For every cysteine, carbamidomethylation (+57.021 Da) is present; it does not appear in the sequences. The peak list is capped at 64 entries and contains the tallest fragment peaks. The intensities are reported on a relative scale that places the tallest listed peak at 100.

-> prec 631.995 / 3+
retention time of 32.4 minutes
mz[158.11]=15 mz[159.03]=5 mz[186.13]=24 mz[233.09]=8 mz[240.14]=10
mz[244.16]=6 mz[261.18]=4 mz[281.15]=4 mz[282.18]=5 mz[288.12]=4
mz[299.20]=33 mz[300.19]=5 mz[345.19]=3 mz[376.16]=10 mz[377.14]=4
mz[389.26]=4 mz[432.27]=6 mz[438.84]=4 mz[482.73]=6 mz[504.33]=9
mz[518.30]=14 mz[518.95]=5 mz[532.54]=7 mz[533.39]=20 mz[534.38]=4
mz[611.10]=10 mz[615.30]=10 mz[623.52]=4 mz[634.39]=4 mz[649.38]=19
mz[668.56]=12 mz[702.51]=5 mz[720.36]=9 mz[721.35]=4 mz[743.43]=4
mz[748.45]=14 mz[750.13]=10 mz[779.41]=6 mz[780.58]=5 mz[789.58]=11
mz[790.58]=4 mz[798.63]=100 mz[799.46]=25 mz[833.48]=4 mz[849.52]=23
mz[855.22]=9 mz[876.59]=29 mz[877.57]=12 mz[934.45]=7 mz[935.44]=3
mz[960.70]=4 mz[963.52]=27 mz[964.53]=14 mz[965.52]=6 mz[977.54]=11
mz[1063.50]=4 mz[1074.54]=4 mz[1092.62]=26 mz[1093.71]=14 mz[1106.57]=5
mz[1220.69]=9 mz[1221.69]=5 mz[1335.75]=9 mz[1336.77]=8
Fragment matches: 288.12 (y2 +IR), 345.19 (y3 +G), 432.27 (y4 +S), 533.39 (y5 +T), 779.41 (y7 +FV), 876.59 (y8 +P), 438.84 (y8^2), 963.52 (y9 +S), 1092.62 (y10 +E), 1220.69 (y11 +K), 611.10 (y11^2), 1335.75 (y12 +D), 668.56 (y12^2), 750.13 (y13^2 +Y), 798.63 (y14^2 +P), 855.22 (y15^2 +I), 186.13 (b2 +NA), 299.20 (b3 +I), 615.30 (y6-17), 789.58 (y14-18^2), 281.15 (b3-18), 282.18 (b3-17), 158.11 (a2 or y1-17), 534.38 (y5 isotope), 877.57 (y8 isotope), 964.53 (y9 isotope), 1093.71 (y10 isotope), 1221.69 (y11 isotope), 1336.77 (y12 isotope)
Best candidate: NAIPYDKESPFVTSGIR
Confidence: 99%
Other contenders: none in contention
Molecular formula: C85H132N22O27; Order taken from the database: N1-A2, F11-V12, I16-R17

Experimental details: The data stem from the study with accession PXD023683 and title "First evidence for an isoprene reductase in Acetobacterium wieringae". Experimental condition: organism: enrichment culture (Acetobacterium wieringae and Comamonas sp.); material: cells; medium: H2/bicarbonate minimal medium; treatment: isoprene; time: 10 days. Protein cleavage by trypsin. Recorded with HCD fragmentation (instrument: Orbitrap Fusion Lumos). MS2 resolution: low (0.5 m/z tolerance).